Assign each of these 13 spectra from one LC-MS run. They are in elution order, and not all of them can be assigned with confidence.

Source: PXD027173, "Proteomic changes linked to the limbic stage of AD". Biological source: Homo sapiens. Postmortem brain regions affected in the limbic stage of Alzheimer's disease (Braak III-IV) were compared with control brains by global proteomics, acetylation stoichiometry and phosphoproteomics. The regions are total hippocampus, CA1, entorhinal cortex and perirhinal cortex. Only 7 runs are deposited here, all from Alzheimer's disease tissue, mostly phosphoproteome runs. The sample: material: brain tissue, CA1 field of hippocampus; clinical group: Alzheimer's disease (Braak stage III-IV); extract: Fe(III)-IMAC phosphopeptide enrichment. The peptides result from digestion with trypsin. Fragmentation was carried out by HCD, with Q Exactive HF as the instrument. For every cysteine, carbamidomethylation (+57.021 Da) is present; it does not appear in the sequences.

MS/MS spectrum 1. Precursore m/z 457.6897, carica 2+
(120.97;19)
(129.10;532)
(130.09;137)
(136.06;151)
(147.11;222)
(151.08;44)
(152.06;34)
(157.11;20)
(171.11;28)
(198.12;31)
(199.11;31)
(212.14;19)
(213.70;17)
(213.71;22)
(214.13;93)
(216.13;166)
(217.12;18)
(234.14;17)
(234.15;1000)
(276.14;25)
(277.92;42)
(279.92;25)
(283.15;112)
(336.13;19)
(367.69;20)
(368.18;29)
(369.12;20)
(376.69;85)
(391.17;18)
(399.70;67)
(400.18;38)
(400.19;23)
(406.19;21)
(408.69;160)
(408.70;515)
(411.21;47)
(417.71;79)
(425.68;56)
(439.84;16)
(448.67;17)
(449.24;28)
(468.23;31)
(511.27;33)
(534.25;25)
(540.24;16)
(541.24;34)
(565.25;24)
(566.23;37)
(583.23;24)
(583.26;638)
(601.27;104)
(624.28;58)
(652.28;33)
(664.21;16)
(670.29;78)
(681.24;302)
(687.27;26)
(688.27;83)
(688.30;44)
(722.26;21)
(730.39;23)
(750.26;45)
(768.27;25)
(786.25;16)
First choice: RGS(+79.97)QGDSK
Confidence: near certain
Not ruled out: none
From protein: PDZ and LIM domain protein 5 (PDLIM5, Q96HC4)
Fragment assignments: y1-H2O+ (129.10), y1-NH3+ (130.09), y1+ (147.11), b2+ (214.13), y2-H2O+ (216.13), y2-NH3+ (217.12), y2+ (234.15), b3-H3PO4+ (283.15), y4+ (406.19), parent-H3PO4++ (408.70), b4-H3PO4+ (411.21), b5-H3PO4+ (468.23), y5+ (534.25), b6-H3PO4+ (583.26), b6-NH3+ (664.21), b7-H3PO4+ (670.29), b6+ (681.24), b7-H2O+ (750.26), b7+ (768.27)

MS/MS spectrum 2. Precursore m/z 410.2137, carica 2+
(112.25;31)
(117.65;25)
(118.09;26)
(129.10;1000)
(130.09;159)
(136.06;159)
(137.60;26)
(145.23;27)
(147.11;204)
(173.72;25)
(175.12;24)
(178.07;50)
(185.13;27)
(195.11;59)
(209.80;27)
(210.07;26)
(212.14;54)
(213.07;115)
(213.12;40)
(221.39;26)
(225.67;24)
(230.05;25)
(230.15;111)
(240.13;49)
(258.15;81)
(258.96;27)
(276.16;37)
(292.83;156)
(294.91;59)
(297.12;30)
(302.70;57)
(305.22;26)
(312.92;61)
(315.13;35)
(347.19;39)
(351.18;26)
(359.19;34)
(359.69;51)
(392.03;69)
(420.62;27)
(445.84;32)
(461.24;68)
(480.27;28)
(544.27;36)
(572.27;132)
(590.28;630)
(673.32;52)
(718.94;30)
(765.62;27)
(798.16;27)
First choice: TKENAEK
Confidence: near certain
Not ruled out: none
From protein: Ketimine reductase mu-crystallin (CRYM, Q14894)
Fragment assignments: y1-H2O+ (129.10), y1-NH3+ (130.09), y1+ (147.11), b2-H2O+ (212.14), b2-NH3+ (213.12), b2+ (230.15), y2-H2O+ (258.15), y2+ (276.16), int. ENA-H2O (297.12), int. ENA (315.13), y3+ (347.19), y6-NH3++ (351.18), b3+ (359.19), y6++ (359.69), y4+ (461.24), b5+ (544.27), y5-H2O+ (572.27), y5+ (590.28), b6+ (673.32)

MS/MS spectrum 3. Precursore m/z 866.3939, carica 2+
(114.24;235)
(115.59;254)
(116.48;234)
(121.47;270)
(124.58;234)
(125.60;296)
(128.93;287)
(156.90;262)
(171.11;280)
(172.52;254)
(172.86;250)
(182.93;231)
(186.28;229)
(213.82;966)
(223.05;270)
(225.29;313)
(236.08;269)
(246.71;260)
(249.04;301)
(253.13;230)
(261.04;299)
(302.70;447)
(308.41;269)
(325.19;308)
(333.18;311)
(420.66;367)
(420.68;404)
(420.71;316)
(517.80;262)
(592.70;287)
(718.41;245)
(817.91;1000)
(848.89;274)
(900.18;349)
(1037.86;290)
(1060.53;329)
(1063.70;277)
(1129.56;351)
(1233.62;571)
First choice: AVTAYS(+79.97)PEDEKKGEK
Confidence: long shot
Not ruled out: AVT(+79.97)AYSPEDEKKGEK - long shot; AVTAY(+79.97)SPEDEKKGEK - long shot
Localization is not certain.
Fragment assignments (top candidate): b2+ (171.11), b4-H2O+ (325.19), y3+ (333.18), y6+ (718.41)

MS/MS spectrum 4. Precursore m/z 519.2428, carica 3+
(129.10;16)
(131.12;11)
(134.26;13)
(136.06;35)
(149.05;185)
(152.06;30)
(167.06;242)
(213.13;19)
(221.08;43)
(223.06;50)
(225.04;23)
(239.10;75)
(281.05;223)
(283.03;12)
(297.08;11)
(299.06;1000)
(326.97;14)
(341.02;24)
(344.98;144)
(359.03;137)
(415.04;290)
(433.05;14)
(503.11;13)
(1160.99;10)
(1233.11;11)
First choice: LQLHESQKDYS(+79.97)K
Confidence: toss-up
Not ruled out: LQLHESQKDY(+79.97)SK - long shot; LQLHES(+79.97)QKDYSK - long shot
Localization is not certain.
Fragment assignments (top candidate): y1-H2O+ (129.10), y2-NH3++ (149.05), y3++ (239.10), y2-NH3+ (297.08)

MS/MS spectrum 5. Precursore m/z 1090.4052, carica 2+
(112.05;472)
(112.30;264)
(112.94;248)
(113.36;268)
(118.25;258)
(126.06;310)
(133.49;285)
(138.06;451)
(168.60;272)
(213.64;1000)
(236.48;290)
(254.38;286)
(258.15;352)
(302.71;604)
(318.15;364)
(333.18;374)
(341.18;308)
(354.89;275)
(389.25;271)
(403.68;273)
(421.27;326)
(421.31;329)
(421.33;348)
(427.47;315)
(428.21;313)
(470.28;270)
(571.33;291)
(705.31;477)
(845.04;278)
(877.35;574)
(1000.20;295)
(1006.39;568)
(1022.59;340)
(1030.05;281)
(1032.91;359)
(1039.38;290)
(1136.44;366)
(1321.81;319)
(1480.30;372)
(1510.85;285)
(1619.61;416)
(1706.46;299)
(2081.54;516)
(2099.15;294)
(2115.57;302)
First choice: TGVTSTSDS(+79.97)EEEGDDQEGEK
Confidence: long shot
Not ruled out: TGVTSTS(+79.97)DSEEEGDDQEGEK - long shot; TGVTS(+79.97)TSDSEEEGDDQEGEK - long shot; TGVT(+79.97)STSDSEEEGDDQEGEK - long shot
Localization is not certain.
Fragment assignments (top candidate): b3+ (258.15), y3+ (333.18), b4-H2O+ (341.18), b5-H2O+ (428.21), y6+ (705.31), y8+ (877.35), y9+ (1006.39)

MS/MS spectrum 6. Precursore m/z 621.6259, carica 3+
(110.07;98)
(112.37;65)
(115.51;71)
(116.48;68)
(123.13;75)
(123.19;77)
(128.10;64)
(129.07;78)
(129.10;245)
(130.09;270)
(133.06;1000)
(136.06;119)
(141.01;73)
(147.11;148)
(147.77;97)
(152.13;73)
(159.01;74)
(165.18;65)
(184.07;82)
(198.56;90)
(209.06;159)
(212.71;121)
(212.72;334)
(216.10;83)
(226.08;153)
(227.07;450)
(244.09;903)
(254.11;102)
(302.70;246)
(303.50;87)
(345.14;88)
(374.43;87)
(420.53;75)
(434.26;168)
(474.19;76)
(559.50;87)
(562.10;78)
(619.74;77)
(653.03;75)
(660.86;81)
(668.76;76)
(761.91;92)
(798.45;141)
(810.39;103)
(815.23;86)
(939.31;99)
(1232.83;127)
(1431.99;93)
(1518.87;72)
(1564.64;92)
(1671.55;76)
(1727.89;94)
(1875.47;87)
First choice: DQTTS(+79.97)TTHINHISTVK
Confidence: long shot
Not ruled out: DQTTSTT(+79.97)HINHISTVK - long shot; DQTT(+79.97)STTHINHISTVK - long shot; DQTTST(+79.97)THINHISTVK - long shot
Localization is not certain.
From protein: Protein FAM171B (FAM171B, Q6P995)
Fragment assignments (top candidate): imm(H) (110.07), y1-H2O+ (129.10), y1-NH3+ (130.09), y1+ (147.11), a2+ (216.10), b2-H2O+ (226.08), b2-NH3+ (227.07), b2+ (244.09), b3+ (345.14), y4+ (434.26), y7+ (798.45), y14++ (810.39)

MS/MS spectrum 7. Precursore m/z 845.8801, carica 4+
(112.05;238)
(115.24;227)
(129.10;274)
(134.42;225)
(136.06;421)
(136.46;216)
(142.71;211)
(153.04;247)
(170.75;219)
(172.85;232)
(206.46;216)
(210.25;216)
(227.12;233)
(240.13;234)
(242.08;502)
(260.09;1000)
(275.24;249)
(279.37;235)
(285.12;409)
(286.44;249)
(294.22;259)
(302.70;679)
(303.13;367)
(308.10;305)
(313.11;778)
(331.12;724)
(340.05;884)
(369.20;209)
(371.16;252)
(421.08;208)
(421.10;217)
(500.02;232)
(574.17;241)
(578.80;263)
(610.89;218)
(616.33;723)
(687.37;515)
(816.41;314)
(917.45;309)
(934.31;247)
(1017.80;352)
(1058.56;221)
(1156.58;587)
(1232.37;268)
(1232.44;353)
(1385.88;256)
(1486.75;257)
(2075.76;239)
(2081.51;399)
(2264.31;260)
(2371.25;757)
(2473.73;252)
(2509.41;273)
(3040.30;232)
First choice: SDGAPASDSKPGS(+79.97)SEAAPSSKETPAATEAPSSTPK
Confidence: long shot
Not ruled out: SDGAPASDSKPGSS(+79.97)EAAPSSKETPAATEAPSSTPK - long shot; SDGAPASDS(+79.97)KPGSSEAAPSSKETPAATEAPSSTPK - long shot; SDGAPAS(+79.97)DSKPGSSEAAPSSKETPAATEAPSSTPK - long shot
Localization is not certain.
Fragment assignments (top candidate): y1-H2O+ (129.10), int. APA (240.13), b3-H2O+ (242.08), b3+ (260.09), a4+ (303.13), b4-H2O+ (313.11), b4+ (331.12), int. PASD (371.16), y12++ (578.80), y6+ (616.33), y7+ (687.37), y8+ (816.41), y9+ (917.45), y12+ (1156.58)

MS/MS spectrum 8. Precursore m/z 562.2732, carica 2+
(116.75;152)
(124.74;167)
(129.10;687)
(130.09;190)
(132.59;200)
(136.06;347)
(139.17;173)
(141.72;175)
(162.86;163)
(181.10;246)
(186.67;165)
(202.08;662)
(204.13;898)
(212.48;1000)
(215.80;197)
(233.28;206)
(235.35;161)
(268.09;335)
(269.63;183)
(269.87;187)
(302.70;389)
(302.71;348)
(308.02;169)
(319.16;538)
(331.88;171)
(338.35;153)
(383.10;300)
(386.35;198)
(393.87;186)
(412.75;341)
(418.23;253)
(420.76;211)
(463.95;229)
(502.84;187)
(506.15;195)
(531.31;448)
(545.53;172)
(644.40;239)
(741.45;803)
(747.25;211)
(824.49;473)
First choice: SNT(+79.97)PILVDGK
Confidence: near certain
Not ruled out: none
From protein: Glucose-6-phosphate isomerase (GPI, P06744)
Fragment assignments: y1-H2O+ (129.10), y1-NH3+ (130.09), b2+ (202.08), y2+ (204.13), y3+ (319.16), b3+ (383.10), y8-H3PO4++ (412.75), y4+ (418.23), y5+ (531.31), y6+ (644.40), y7+ (741.45), y8-H3PO4+ (824.49)

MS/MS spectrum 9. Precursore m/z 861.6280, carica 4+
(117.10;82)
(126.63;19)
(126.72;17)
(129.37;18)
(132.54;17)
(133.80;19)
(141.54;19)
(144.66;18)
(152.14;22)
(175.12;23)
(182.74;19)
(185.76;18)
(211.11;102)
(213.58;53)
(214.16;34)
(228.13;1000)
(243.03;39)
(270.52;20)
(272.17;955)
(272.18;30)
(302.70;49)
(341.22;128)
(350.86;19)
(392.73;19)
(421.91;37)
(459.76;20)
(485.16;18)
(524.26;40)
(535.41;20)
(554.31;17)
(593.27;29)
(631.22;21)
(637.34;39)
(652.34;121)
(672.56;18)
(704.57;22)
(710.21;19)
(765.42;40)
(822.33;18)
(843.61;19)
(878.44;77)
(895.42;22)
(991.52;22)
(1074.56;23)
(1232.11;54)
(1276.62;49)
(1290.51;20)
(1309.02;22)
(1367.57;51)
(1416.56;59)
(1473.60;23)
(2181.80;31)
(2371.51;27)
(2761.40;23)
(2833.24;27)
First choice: VQIPVSRPDPEPVS(+79.97)DNEEDSYDEEIHDPR
Confidence: long shot
Not ruled out: VQIPVSRPDPEPVSDNEEDS(+79.97)YDEEIHDPR - long shot; VQIPVS(+79.97)RPDPEPVSDNEEDSYDEEIHDPR - long shot; VQIPVSRPDPEPVSDNEEDSY(+79.97)DEEIHDPR - long shot
Localization is not certain.
From protein: Tight junction protein 1 (TJP1, Q07157)
Fragment assignments (top candidate): y1+ (175.12), b2-NH3+ (211.11), b2+ (228.13), y2+ (272.17), b3+ (341.22), y4+ (524.26), y5+ (637.34), int. PVSRPD (652.34), y7+ (895.42)

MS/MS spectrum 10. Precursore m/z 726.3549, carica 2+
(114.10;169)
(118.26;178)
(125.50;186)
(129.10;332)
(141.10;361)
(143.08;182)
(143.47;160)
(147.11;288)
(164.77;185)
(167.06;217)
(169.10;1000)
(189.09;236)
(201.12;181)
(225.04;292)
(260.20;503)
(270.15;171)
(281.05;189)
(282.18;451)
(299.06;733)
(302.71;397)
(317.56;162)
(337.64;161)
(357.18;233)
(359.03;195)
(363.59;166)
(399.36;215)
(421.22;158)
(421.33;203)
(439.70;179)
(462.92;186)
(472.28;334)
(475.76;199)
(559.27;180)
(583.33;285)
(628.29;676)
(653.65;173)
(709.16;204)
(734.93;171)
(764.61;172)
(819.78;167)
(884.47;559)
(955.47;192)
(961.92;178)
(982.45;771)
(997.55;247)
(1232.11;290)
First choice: STPAITLES(+79.97)PDIK
Confidence: very likely
Not ruled out: STPAIT(+79.97)LESPDIK - long shot
Localization is not certain.
From protein: NADH-cytochrome b5 reductase 3 (CYB5R3, P00387)
Fragment assignments (top candidate): y1-H2O+ (129.10), y1+ (147.11), b2+ (189.09), y2+ (260.20), int. PAI (282.18), b4+ (357.18), y4+ (472.28), y11-H3PO4++ (583.33), y8-H3PO4+ (884.47), y8+ (982.45), y9-H3PO4+ (997.55)

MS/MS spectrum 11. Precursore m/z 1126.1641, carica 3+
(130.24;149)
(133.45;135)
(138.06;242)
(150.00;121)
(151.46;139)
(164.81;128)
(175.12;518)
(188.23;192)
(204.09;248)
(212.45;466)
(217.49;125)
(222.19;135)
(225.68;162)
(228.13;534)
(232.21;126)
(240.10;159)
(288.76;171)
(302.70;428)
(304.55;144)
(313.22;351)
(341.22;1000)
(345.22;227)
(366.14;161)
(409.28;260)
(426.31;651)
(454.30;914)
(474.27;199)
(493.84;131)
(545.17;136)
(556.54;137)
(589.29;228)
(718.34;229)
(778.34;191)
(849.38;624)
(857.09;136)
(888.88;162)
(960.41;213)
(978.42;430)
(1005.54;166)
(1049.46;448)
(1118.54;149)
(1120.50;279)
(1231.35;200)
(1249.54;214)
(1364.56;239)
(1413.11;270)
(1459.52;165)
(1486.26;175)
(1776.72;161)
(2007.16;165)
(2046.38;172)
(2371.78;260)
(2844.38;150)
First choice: LGGLLPPGGEGGPEATVVS(+79.97)DEDEAAEMEDEAVR
Confidence: very likely
Not ruled out: none
From protein: 1-phosphatidylinositol 4,5-bisphosphate phosphodiesterase delta-1 (PLCD1, P51178)
Fragment assignments: y1+ (175.12), b3+ (228.13), a4+ (313.22), b4+ (341.22), y3+ (345.22), int. VVS(+79.97) (366.14), a5+ (426.31), b5+ (454.30), y4+ (474.27), y5+ (589.29), y6+ (718.34), y7+ (849.38), y8-H2O+ (960.41), y8+ (978.42), b12+ (1005.54), y9+ (1049.46), y10+ (1120.50), y11+ (1249.54), y12+ (1364.56), y28-H3PO4++ (1413.11), y16-H3PO4+ (1776.72)

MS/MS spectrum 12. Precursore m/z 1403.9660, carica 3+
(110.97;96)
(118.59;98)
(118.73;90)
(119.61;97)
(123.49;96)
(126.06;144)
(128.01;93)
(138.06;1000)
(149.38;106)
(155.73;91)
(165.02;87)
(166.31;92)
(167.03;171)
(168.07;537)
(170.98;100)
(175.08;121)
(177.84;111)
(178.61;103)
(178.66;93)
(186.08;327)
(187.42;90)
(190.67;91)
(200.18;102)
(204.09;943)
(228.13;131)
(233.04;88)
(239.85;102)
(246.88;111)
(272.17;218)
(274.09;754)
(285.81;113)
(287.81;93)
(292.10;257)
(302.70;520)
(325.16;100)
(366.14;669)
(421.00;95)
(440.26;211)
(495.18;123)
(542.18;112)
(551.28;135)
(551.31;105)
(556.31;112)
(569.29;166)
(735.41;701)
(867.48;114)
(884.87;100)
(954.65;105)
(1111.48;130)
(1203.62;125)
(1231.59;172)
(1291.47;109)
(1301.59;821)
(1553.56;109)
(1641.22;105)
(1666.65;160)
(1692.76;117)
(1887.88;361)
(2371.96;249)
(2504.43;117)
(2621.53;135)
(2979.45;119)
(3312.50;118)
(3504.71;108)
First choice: VGVAQDTDDCDDFDISQLNLTPVTSTTPSTNS(+79.97)PPTPAPR
Confidence: toss-up
Not ruled out: VGVAQDTDDCDDFDISQLNLTPVTSTTPST(+79.97)NSPPTPAPR - long shot
Localization is not certain.
Fragment assignments (top candidate): int. GVA (228.13), y2+ (272.17), y4+ (440.26), y7+ (735.41), y12-H3PO4+ (1203.62), b12+ (1291.47), y12+ (1301.59), b14+ (1553.56), b15+ (1666.65), y18+ (1887.88)

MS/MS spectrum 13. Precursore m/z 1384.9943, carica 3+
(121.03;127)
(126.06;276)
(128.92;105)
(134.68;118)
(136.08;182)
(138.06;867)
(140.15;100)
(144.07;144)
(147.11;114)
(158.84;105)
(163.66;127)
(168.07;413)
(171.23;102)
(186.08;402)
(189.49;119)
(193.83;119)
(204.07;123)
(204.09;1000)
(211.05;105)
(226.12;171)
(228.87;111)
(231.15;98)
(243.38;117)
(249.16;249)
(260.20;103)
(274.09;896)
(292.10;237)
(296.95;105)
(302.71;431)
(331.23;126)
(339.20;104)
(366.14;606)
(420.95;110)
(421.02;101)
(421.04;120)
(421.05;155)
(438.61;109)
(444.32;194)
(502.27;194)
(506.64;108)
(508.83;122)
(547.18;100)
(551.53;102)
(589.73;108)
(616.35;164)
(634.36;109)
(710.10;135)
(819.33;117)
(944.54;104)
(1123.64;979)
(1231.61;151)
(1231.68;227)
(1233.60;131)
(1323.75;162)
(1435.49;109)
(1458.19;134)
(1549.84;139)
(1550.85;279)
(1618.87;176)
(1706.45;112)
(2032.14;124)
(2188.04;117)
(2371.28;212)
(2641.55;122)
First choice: YLPGAITS(+79.97)PDEHILTPDSSFSKS(+79.97)PESLPGPALEDIAIK
Confidence: long shot
Not ruled out: YLPGAIT(+79.97)SPDEHILTPDSSFSKS(+79.97)PESLPGPALEDIAIK - long shot; YLPGAITSPDEHILT(+79.97)PDSSFSKS(+79.97)PESLPGPALEDIAIK - long shot
Localization is not certain.
Fragment assignments (top candidate): imm(Y) (136.08), y1+ (147.11), a2+ (249.16), y2+ (260.20), y3+ (331.23), y4+ (444.32), b5+ (502.27), y11+ (1123.64), y13+ (1323.75), y15+ (1549.84), y16-H3PO4+ (1618.87)